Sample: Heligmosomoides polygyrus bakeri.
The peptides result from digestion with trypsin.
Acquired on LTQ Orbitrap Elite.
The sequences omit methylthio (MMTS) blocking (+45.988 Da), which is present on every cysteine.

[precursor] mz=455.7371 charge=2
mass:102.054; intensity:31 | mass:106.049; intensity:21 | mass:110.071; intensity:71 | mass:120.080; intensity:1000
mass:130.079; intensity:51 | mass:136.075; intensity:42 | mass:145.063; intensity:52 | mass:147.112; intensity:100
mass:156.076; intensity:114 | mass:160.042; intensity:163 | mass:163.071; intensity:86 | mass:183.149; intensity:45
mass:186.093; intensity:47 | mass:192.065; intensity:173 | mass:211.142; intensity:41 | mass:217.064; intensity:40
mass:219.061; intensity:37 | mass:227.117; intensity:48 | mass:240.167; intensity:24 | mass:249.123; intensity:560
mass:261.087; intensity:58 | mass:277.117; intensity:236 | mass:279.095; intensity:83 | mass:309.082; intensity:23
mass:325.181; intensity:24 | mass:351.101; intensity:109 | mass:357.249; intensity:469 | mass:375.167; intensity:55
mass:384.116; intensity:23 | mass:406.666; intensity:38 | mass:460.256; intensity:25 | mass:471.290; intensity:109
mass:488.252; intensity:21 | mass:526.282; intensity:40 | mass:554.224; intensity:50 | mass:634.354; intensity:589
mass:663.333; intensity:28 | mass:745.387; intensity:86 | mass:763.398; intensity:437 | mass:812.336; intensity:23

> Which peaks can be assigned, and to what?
{"147.112": "y_1 +K", "357.249": "y_3 +PL", "471.290": "y_4 +N", "634.354": "y_5 +Y", "763.398": "y_6 +E", "277.117": "b_2 +FE", "554.224": "b_4 +YN", "745.387": "y_6-H2O", "249.123": "a_2", "183.149": "internal PL-CO", "211.142": "internal PL", "375.167": "internal YNP", "488.252": "internal YNPL", "102.054": "Imm-E", "120.080": "Imm-F", "136.075": "Imm-Y"}

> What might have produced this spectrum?
FEYNPLK (prob. 99%)

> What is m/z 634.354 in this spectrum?
m/z 634.354 is identified as y_5, representing the last 5 residues (YNPLK), charge 1+.